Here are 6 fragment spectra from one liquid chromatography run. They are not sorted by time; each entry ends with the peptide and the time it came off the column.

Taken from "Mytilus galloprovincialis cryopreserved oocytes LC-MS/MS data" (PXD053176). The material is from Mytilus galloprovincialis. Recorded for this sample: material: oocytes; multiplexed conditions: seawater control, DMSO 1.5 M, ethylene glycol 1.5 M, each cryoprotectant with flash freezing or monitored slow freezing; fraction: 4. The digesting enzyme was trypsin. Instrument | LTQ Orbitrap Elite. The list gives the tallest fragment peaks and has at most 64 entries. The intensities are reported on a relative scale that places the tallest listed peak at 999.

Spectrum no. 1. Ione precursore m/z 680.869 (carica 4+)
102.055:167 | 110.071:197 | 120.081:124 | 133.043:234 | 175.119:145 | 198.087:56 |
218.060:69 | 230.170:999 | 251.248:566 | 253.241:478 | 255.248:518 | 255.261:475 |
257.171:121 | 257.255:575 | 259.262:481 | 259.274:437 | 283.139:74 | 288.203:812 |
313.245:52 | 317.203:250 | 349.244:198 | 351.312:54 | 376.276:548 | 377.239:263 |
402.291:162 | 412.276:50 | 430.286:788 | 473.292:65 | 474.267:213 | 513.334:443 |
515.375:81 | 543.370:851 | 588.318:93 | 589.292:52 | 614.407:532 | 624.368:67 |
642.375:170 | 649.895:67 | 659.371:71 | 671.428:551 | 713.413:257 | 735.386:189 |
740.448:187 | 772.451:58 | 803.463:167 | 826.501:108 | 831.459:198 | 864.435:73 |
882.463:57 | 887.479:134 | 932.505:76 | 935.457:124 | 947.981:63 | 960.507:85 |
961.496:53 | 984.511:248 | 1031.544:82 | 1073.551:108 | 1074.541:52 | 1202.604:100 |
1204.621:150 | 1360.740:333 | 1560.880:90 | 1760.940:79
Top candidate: [+229.1629]-SIIAGC[+57.0215]EAEFDK[+229.1629]DIAEHK[+229.1629] (very high)
Peak assignments: Imm-E = 102.06 | Imm-H = 110.07 | Imm-F = 120.08 | Imm-C(cam) = 133.04 | whole tag = 230.17 | y2²⁺ = 257.17 | b1 = 317.20 | y1 = 376.28 | a2 = 402.29 | b2-H2O = 412.28 | b2 = 430.29 | y2 = 513.33 | a3 = 515.38 | b3 = 543.37 | int(DK[+229.1629]D) = 588.32 | b4 = 614.41 | y3-H2O = 624.37 | y3 = 642.38 | y7²⁺ = 649.90 | b5 = 671.43 | y4 = 713.41 | int(FDK[+229.1629]D) = 735.39 | a6 = 803.46 | y5 = 826.50 | b6 = 831.46 | a7 = 932.51 | b13²⁺ = 947.98 | b7 = 960.51 | b8 = 1031.54 | y9 = 1560.88
RT: 120.7 min

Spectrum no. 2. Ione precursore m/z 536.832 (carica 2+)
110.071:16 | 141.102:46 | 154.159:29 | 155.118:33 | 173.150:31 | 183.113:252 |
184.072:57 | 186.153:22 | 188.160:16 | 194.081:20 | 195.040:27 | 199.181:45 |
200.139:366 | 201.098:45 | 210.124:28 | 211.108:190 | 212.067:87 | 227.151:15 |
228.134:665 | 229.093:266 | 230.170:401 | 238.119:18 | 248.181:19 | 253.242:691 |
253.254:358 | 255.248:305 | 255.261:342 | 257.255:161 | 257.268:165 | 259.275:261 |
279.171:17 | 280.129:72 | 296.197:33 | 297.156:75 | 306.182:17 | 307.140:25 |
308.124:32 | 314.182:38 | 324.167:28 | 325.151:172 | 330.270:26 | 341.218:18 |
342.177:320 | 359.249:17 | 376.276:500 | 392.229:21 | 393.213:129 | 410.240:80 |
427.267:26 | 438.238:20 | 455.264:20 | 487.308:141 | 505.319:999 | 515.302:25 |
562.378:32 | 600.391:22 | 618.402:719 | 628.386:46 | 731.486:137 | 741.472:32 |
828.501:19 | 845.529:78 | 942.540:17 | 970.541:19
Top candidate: LNNLIEK[+229.1629] (very high)
Peak assignments: a2 = 200.14 | int(NN-CO) = 201.10 | b2-H2O = 210.12 | b2-NH3 = 211.11 | b2 = 228.13 | int(NN) = 229.09 | whole tag = 230.17 | a3 = 314.18 | b3-H2O = 324.17 | b3-NH3 = 325.15 | int(NLI) = 341.22 | b3 = 342.18 | y1-NH3 = 359.25 | y1 = 376.28 | a4 = 427.27 | b4-NH3 = 438.24 | b4 = 455.26 | y2-H2O = 487.31 | y2 = 505.32 | y3-H2O = 600.39 | y3 = 618.40 | y4 = 731.49 | y5-NH3 = 828.50 | y5 = 845.53 | y6-NH3 = 942.54
RT: 82.1 min

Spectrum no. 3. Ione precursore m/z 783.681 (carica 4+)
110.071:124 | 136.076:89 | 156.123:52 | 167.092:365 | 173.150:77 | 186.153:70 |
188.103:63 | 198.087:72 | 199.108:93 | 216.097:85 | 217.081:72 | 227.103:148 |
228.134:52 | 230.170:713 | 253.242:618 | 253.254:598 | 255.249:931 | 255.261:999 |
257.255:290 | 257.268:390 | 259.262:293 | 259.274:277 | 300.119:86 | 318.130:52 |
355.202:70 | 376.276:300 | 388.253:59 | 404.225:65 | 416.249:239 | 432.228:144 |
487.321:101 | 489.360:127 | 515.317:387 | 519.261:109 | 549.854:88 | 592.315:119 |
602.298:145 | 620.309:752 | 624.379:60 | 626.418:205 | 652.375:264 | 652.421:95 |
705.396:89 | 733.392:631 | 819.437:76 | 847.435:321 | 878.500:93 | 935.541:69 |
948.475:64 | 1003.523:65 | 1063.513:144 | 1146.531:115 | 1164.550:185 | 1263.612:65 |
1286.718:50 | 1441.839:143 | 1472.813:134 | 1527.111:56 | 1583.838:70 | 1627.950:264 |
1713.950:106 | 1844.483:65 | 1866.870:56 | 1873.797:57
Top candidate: [+229.1629]-SDSTLNTDTVIQSVDIDK[+229.1629]DHIK[+229.1629] (very high)
Peak assignments: Imm-H = 110.07 | whole tag = 230.17 | int(TDT-H2O) = 300.12 | int(TDT) = 318.13 | y1 = 376.28 | b2 = 432.23 | y2 = 489.36 | b3 = 519.26 | y5²⁺ = 549.85 | a4 = 592.32 | b4-H2O = 602.30 | b4 = 620.31 | y3 = 626.42 | a5 = 705.40 | b5 = 733.39 | a6 = 819.44 | b6 = 847.44 | y11²⁺ = 878.50 | b7 = 948.48 | b8 = 1063.51 | b9 = 1164.55 | y8 = 1441.84 | y10 = 1627.95
RT: 127.5 min

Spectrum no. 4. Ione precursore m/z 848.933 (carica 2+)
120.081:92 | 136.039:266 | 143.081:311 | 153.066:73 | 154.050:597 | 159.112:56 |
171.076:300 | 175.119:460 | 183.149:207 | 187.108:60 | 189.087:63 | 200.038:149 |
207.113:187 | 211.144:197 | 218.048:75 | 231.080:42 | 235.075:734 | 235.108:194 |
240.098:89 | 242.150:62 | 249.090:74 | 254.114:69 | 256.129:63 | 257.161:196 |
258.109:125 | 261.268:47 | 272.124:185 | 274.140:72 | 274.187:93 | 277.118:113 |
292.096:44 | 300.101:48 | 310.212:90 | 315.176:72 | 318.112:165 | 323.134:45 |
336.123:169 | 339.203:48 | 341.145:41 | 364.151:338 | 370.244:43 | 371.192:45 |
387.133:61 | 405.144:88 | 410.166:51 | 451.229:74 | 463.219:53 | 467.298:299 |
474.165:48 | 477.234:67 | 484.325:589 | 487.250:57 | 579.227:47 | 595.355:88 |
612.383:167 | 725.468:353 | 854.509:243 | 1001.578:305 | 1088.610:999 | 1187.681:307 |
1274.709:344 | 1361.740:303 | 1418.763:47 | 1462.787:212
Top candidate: SM[+15.9949]TSSVSFELQPIVR (very high)
Peak assignments: Imm-F = 120.08 | int(SV-CO) = 159.11 | b2-CH4SO = 171.08 | y1 = 175.12 | int(PI-CO) = 183.15 | int(SV) = 187.11 | int(TS) = 189.09 | int(SF-CO) = 207.11 | int(PI) = 211.14 | int(M[+15.9949]T-H2O) = 231.08 | b2 = 235.08 | int(SF) = 235.11 | int(LQ) = 242.15 | int(M[+15.9949]T) = 249.09 | int(SSV-H2O) = 256.13 | y2-NH3 = 257.16 | b3-CH4SO = 272.12 | int(SSV) = 274.14 | y2 = 274.19 | int(FE) = 277.12 | int(PIV) = 310.21 | b3-H2O = 318.11 | b3 = 336.12 | int(LQP) = 339.20 | int(SFE) = 364.15 | y3-NH3 = 370.24 | int(ELQ) = 371.19 | b4-H2O = 405.14 | int(VSFE) = 463.22 | y4-NH3 = 467.30 | int(SFEL) = 477.23 | y4 = 484.33 | y5-NH3 = 595.36 | y5 = 612.38 | y6 = 725.47 | y7 = 854.51 | y8 = 1001.58 | y9 = 1088.61 | y10 = 1187.68 | y11 = 1274.71 | y12 = 1361.74 | y13 = 1462.79
RT: 120.9 min

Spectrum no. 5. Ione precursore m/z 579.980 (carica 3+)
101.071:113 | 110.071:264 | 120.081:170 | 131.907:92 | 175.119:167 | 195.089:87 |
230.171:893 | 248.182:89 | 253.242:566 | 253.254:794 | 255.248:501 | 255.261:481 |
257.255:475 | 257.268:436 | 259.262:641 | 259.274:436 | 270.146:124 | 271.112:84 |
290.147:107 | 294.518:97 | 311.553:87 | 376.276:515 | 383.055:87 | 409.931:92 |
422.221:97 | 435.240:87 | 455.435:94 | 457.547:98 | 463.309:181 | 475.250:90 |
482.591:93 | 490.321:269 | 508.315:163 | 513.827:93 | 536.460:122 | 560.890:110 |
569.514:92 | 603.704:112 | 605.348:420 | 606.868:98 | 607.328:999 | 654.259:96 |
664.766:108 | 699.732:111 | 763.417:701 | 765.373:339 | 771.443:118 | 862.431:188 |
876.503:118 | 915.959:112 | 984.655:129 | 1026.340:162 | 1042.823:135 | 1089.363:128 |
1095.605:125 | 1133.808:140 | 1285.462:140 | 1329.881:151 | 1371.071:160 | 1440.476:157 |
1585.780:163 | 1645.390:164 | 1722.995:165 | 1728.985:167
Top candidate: [+229.1629]-YVDVGIPC[+57.0215]N[+0.9840]NK[+229.1629] (high); [+229.1629]-YVDVGIPC[+57.0215]NN[+0.9840]K[+229.1629] (very low)
Peak assignments for the first candidate: whole tag = 230.17 | y1 = 376.28 | y2 = 490.32 | y3 = 605.35 | b3 = 607.33 | b5 = 763.42 | y4 = 765.37 | y5 = 862.43 | b6 = 876.50
RT: 118.3 min

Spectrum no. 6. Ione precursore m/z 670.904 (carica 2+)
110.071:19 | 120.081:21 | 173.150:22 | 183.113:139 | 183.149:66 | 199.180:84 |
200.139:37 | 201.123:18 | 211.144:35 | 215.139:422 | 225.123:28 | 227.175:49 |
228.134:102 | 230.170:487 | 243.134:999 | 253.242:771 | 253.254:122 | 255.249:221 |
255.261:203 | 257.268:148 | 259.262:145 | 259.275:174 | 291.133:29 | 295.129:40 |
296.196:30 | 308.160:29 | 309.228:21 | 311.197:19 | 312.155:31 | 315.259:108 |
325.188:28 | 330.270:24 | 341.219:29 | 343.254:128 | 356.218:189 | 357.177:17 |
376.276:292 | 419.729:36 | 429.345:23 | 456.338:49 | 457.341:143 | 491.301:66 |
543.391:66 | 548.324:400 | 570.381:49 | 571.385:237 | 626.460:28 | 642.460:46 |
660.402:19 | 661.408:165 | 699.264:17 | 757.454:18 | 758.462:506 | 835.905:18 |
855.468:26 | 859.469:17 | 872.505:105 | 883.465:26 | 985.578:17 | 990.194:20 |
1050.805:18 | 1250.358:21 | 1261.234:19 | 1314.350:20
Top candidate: IELLNPLGDK[+229.1629] (very high)
Peak assignments: int(PL-CO) = 183.15 | int(LL-CO) = 199.18 | int(LN-CO) = 200.14 | int(PL) = 211.14 | a2 = 215.14 | b2-H2O = 225.12 | int(LL) = 227.18 | int(LN) = 228.13 | whole tag = 230.17 | b2 = 243.13 | int(LNP) = 325.19 | int(LLN) = 341.22 | b3 = 356.22 | y1 = 376.28 | y2 = 491.30 | y3 = 548.32 | y4 = 661.41 | y5 = 758.46 | y6 = 872.51
RT: 134.2 min